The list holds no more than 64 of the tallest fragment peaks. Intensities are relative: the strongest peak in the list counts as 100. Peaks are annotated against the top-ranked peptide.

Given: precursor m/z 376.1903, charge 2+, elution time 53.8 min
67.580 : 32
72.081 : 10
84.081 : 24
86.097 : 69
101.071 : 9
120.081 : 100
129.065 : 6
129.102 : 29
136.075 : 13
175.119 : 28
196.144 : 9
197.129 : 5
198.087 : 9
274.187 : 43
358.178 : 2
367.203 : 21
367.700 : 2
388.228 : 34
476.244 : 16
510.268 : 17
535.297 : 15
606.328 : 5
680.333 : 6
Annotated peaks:
m/z 175.119: y1 +R
m/z 274.187: y2 +V
m/z 476.244: y4 +SD
m/z 680.333: y6 +GF
m/z 129.065: b2 +AG
m/z 101.071: a2
m/z 72.081: immonium V
m/z 120.081: immonium F
Rank 1: AGFSDVR
How sure: confident, 99%
Precursor mass error: -0.0 ppm; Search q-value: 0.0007; Precursor neutral mass: 750.366 Da; Residues whose order the peaks leave open: S4-D5

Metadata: Sample from Pseudomonas putida KT2440. The protease used was trypsin. Data were collected on LTQ Orbitrap XL.